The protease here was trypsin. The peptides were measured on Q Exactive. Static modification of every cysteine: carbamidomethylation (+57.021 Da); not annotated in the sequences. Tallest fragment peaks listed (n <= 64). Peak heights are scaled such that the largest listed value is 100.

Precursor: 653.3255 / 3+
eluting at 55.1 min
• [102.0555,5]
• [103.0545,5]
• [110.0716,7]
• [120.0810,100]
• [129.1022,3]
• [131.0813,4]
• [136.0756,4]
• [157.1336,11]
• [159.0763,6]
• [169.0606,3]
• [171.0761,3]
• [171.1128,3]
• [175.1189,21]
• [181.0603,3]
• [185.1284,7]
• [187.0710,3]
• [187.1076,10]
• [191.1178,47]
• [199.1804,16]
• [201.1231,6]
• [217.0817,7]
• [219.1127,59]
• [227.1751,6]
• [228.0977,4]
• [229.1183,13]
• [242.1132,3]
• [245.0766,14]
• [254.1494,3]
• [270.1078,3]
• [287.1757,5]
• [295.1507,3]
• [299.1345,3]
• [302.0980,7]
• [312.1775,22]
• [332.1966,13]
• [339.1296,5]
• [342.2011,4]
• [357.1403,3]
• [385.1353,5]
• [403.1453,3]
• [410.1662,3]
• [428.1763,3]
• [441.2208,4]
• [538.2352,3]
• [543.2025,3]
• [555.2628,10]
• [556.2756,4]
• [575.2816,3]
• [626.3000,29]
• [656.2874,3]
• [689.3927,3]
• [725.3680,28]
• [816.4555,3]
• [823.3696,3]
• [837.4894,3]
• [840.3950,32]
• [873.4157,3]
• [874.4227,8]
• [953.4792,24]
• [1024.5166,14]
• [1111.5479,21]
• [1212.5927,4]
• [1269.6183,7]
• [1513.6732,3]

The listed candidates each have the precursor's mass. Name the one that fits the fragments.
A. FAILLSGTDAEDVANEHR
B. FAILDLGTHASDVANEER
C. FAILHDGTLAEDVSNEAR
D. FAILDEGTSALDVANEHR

Option D, FAILDEGTSALDVANEHR. The number of matched b and y ions is 10 for A, 4 for B, 4 for C and 16 for D.

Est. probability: 0.99
Fragment matches: 102.06 is imm. E | 110.07 is imm. H | 120.08 is imm. F | 131.08 is internal-GT-CO | 157.13 is internal-AI-CO | 159.08 is internal-GT | 169.06 is internal-EG-H2O | 171.11 is internal-VA | 175.12 is y1 | 185.13 is internal-AI | 187.07 is internal-EG | 191.12 is a2 | 199.18 is internal-IL-CO | 201.12 is internal-LD-CO | 217.08 is internal-DE-CO | 219.11 is b2 | 227.18 is internal-IL | 229.12 is internal-LD | 245.08 is internal-DE | 295.15 is y2-NH3 | 302.10 is internal-DEG | 312.18 is y2 | 332.20 is b3 | 342.20 is internal-ILD | 403.15 is internal-DEGT | 441.22 is y3 | 538.24 is y4-NH3 | 555.26 is y4 | 556.28 is y10(2+) | 626.30 is y5 | 725.37 is y6 | 823.37 is y7-NH3 | 840.40 is y7 | 953.48 is y8 | 1024.52 is y9 | 1111.55 is y10 | 1212.59 is y11 | 1269.62 is y12 | 1513.67 is y14